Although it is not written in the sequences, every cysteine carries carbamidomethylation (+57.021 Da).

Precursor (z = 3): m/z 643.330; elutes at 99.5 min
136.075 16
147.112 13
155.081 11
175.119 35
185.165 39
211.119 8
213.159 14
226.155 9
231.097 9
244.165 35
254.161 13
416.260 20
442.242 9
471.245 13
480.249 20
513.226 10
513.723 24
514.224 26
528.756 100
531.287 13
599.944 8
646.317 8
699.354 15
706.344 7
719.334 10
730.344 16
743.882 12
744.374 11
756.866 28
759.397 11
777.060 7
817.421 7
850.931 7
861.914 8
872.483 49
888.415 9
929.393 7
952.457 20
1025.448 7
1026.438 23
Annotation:
175.119,y1 +R
416.260,y3 +LQ
531.287,y4 +D
646.317,y5 +D
759.397,y6 +L
872.483,y7 +L
743.882,y12 2+
850.931,y14 2+ +VD
442.242,b4
471.245,b8 2+
528.756,b9 2+ +N(+0.98)
699.354,b12 2+ +LLD
756.866,b13 2+ +D
211.119,b2-NH3
Best hit: ARVDVERDN(+0.98)LLDDLQR
Confidence: 99%
Runners-up: none found
Explained intensity: 46%
Bond coverage: 9 of 15
From protein: Desmin (DES, P17661)
Measured neutral mass: 1926.968 Da

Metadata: The sample under study is from Homo sapiens. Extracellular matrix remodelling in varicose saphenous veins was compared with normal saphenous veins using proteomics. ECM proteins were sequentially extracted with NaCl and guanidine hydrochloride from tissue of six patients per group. Recorded for this sample: material: saphenous vein tissue; clinical group: varicose vein; extract: 4 M guanidine hydrochloride extract. The proteins were cleaved with trypsin. Fragment ions were generated by HCD.